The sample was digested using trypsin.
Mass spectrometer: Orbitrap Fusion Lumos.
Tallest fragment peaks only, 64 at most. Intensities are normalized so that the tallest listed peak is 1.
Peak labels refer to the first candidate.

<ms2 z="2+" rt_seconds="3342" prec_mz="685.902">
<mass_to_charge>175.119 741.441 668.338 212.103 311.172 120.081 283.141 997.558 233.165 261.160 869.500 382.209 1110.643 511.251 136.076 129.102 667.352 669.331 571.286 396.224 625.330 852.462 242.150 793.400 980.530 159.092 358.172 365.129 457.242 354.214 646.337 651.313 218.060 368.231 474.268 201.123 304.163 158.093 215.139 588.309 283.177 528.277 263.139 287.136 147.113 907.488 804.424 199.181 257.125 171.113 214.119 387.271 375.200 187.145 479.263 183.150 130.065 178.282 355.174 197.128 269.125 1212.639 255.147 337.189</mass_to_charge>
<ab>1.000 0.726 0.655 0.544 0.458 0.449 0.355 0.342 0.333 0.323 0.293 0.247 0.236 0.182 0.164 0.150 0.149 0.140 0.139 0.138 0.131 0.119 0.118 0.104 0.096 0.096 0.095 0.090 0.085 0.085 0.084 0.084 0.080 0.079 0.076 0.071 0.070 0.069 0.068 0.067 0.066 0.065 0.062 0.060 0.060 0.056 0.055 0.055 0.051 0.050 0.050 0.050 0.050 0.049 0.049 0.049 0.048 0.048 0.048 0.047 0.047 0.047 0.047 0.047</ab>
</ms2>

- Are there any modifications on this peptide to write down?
  No, nothing to report.

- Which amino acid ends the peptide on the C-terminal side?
  Arginine, R.

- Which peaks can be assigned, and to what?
  175.12 (y1 +R) | 387.27 (y3 +VL) | 741.44 (y6 +PAW) | 869.50 (y7 +Q) | 997.56 (y8 +Q) | 1110.64 (y9 +I) | 261.16 (b2 +LF) | 158.09 (y1-17) | 980.53 (y8-17) | 233.17 (a2) | 242.15 (int. IQ) | 257.13 (int. QQ) | 120.08 (immonium F) | 159.09 (immonium W)

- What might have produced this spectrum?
    LFIQQPAWVLR | 99%

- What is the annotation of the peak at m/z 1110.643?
  Peak m/z 1110.643 -> y9: the last 9 residues (IQQPAWVLR), charge 1+.

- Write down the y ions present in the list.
  y1, y3, y6, y7, y8 and y9.